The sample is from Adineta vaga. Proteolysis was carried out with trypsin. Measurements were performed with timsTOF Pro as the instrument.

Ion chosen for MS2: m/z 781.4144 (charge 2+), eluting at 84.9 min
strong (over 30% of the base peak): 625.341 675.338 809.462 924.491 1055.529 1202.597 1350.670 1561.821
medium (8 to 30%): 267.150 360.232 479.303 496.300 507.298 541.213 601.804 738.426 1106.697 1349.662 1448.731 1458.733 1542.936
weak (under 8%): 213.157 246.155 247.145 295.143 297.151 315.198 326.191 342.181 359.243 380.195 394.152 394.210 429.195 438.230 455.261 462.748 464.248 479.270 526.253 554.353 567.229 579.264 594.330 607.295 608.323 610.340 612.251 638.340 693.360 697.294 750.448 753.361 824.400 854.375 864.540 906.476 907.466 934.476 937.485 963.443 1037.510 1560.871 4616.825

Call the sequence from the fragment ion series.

Precursor (2+) at m/z 781.4144: neutral mass 1560.814 Da.

The y-ion series, read from the C-terminus, with a start of 19.018 (water plus a proton):
y2 246.155: +227.137 = possibly A + R, or L/I + N, or Q + V
y3 359.243: +113.088 = L/I
y4 496.300: +137.057 = H
y5 625.341: +129.041 = E
y6 738.426: +113.085 = L/I
y7 809.462: +71.036 = A
y8 924.491: +115.029 = D
y9 1055.529: +131.038 = M
y10 1202.597: +147.068 = F
y11 1349.662: +147.065 = F
y12 1448.731: +99.069 = V
From the last y ion to the intact peptide (MH+): 113.09 = L/I

b series (read from the N-terminus; start 1.007, a proton):
b2 213.157: +212.150 = possibly L/I + V
b3 360.232: +147.075 = F
b4 507.298: +147.066 = F
b5 638.340: +131.042 = M
b6 753.361: +115.021 = D
b7 824.400: +71.039 = A
b8 937.485: +113.085 = L/I

Partial sequence: LVFFMDALEHL[gap 227.137]. L = Leu or Ile.

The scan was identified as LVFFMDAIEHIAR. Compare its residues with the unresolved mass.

- AR: calculated 227.138, observed 227.137
Calculated mass 1560.812 Da; observed 1560.814 Da.

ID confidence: 0.99
Matched peaks: b2 = 213.157, y2 = 246.155, internal-VF = 247.145, internal-FF-CO = 267.150, internal-FF = 295.143, y3 = 359.243, b3 = 360.232, internal-IEH = 380.195, internal-VFF = 394.210, internal-DAIE = 429.195, y8 2+ = 462.748, y4-NH3 = 479.270, a4 = 479.303, y4 = 496.300, b4 = 507.298, internal-FFMD = 541.213, y10 2+ = 601.804, y5-NH3 = 608.323, a5 = 610.340, y5 = 625.341, b5 = 638.340, y11 2+ = 675.338, y6 = 738.426, b6 = 753.361, y7 = 809.462, b7 = 824.400, y8-H2O = 906.476, y8-NH3 = 907.466, y8 = 924.491, b8 = 937.485, y9-H2O = 1037.510, y9 = 1055.529, y10 = 1202.597, y11 = 1349.662, y12 = 1448.731, p = 1561.821